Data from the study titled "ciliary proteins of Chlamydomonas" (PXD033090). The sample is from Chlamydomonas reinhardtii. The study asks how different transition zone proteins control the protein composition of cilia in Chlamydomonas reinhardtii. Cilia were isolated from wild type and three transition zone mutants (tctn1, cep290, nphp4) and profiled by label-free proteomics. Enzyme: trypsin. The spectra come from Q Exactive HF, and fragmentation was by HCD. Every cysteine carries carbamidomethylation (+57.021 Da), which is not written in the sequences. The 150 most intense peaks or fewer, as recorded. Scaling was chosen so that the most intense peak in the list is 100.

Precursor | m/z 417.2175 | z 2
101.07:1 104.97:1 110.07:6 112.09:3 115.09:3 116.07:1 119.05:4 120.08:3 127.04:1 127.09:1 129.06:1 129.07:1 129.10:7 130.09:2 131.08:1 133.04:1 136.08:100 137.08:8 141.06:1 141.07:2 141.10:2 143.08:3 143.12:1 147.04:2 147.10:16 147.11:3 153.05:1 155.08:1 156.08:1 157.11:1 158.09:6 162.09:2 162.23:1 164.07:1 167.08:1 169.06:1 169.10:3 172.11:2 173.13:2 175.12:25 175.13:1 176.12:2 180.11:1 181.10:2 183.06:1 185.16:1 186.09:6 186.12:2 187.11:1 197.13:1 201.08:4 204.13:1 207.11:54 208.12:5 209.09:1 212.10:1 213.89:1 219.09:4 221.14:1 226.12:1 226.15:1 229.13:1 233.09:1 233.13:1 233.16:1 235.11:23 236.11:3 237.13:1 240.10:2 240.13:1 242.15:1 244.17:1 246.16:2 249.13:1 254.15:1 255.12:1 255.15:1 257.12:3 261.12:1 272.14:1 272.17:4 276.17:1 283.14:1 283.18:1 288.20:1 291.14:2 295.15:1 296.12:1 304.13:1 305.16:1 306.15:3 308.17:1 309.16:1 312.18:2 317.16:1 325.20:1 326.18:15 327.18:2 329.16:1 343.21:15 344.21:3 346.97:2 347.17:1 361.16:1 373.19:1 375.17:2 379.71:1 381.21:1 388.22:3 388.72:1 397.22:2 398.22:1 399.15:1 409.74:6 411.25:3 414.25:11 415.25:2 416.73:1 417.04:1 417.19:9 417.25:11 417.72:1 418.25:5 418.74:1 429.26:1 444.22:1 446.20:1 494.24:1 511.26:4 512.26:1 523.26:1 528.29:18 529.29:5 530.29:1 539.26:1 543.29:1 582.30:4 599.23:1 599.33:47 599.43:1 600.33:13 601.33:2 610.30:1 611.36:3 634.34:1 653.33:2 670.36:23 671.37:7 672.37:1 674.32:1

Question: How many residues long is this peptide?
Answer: It has 8 residues.

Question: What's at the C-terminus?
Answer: Arginine (R)

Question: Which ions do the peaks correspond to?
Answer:
112.09  immonium R-NH3
115.09  internal-AA-CO
136.08  immonium Y
137.08  immonium Y 13C
141.10  internal-AP-CO
143.08  internal-AA
157.11  y1-H2O
158.09  y1-NH3
169.10  internal-AP
175.12  y1
176.12  y1 13C
186.09  internal-AN
207.11  a2
208.12  a2 13C
229.13  y2-NH3
235.11  b2
236.11  b2 13C
240.13  internal-APA
246.16  y2
257.12  internal-AAN
283.14  internal-NAP
306.15  b3
325.20  y3-H2O
326.18  y3-NH3
327.18  y3-NH3 13C
343.21  y3
344.21  y3 13C
397.22  y4-NH3
398.22  y4-NH3 13C
414.25  y4
415.25  y4 13C
511.26  y5-NH3
512.26  y5-NH3 13C
528.29  y5
529.29  y5 13C
530.29  y5 13C2
582.30  y6-NH3
599.33  y6
600.33  y6 13C
601.33  y6 13C2
653.33  y7-NH3
670.36  y7
671.37  y7 13C
672.37  y7 13C2

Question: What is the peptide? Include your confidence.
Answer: YAANAPAR
Chance of being right: 0.99
Other possibilities: none in contention

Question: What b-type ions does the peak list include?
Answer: b2 and b3.

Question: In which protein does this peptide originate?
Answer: Cilia- and flagella-associated protein 54 (CFAP54, A8J666), residues 1384 to 1391; it is shared, with other genes numbering 1.

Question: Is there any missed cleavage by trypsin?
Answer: Missed sites: 0.

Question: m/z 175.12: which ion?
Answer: The peak at m/z 175.12 is the ion y1, which here means the last residue (R), charge 1+.